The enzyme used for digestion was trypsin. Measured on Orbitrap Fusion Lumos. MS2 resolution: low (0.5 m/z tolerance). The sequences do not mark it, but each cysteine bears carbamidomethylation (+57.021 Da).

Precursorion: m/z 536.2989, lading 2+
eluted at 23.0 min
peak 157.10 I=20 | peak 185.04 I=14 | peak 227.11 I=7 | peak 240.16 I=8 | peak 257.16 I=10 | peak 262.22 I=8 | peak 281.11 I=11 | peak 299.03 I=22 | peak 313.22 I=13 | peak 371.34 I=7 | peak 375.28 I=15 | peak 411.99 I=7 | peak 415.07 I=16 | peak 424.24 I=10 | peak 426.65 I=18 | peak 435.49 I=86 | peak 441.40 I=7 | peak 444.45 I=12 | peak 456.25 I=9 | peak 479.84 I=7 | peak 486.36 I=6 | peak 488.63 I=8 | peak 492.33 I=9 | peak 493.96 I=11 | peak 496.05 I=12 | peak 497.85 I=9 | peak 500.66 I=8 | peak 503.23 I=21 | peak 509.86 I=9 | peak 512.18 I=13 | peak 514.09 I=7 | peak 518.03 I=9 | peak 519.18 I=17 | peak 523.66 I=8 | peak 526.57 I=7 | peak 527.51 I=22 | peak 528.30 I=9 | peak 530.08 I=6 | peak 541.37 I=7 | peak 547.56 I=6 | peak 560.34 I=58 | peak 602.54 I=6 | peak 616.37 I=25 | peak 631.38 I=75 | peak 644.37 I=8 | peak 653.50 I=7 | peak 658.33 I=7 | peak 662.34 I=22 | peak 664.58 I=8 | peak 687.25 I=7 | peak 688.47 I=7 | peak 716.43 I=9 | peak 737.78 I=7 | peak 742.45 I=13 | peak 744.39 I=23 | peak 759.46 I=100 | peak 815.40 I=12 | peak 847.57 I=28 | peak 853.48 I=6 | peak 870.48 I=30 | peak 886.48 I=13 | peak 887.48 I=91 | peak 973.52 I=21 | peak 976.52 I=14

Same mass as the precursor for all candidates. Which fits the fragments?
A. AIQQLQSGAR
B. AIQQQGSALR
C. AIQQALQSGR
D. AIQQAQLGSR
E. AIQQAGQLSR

AIQQAGQLSR, listed as E.

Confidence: 0.99
Annotation: {"759.46": "y7", "887.48": "y8", "435.49": "y8-H2O^2", "631.38": "y6", "560.34": "y5", "870.48": "y8-NH3", "527.51": "precursor-H2O^2", "503.23": "y4", "157.10": "y1-H2O or a2", "375.28": "y3", "185.04": "b2", "742.45": "y7-NH3", "313.22": "b3", "512.18": "b5", "444.45": "y8^2", "424.24": "b4-NH3", "262.22": "y2", "541.37": "a6", "441.40": "b4", "486.36": "y4-NH3"}